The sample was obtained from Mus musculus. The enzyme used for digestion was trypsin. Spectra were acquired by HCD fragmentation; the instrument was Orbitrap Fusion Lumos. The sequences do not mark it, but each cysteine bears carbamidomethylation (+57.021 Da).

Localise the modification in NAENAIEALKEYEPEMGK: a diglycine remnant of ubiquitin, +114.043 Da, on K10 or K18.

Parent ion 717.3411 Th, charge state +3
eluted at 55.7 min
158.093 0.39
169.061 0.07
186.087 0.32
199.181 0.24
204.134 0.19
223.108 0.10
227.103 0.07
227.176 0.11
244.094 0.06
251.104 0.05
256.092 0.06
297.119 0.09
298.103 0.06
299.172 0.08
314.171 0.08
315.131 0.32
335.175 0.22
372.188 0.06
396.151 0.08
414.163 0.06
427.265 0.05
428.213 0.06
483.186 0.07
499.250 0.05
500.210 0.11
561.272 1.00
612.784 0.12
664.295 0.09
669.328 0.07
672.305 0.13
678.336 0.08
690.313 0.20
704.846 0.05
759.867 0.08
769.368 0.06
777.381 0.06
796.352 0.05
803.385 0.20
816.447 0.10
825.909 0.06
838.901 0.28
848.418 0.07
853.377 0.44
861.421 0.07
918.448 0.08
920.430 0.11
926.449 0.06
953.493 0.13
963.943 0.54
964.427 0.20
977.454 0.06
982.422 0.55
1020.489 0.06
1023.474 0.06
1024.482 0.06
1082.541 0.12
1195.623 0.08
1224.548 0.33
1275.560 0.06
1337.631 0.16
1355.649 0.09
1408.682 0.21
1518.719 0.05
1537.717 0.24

Compatible with y_5 at 561.272, y_7 at 853.377 and y_8 at 982.422: K10. Not compatible: K18. NAENAIEALK[+114.0429]EYEPEMGK, modified at K10.

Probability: 0.99
What each peak is:
mz,ion
561.272,y_5
982.422,y_8
853.377,y_7
158.093,a_2
1224.548,y_9
186.087,b_2
315.131,b_3
1537.717,y_12
335.175,y_3
1408.682,y_11
690.313,y_6
204.134,y_2
1337.631,y_10
672.305,y_6-H2O
612.784,y_9^2
500.210,b_5
664.295,K[+114.0429]EYE internal
297.119,b_3-H2O
299.172,NAI internal
314.171,AIE internal
918.448,y_15^2
861.421,y_14^2
227.103,EP internal
169.061,b_2-NH3
669.328,y_10^2
483.186,b_5-NH3
428.213,ENAI internal
769.368,y_12^2
244.094,EN internal
372.188,K[+114.0429]E internal
298.103,b_3-NH3
926.449,b_9
825.909,y_13^2
704.846,y_11^2
796.352,b_8-NH3
427.265,ALK[+114.0429] internal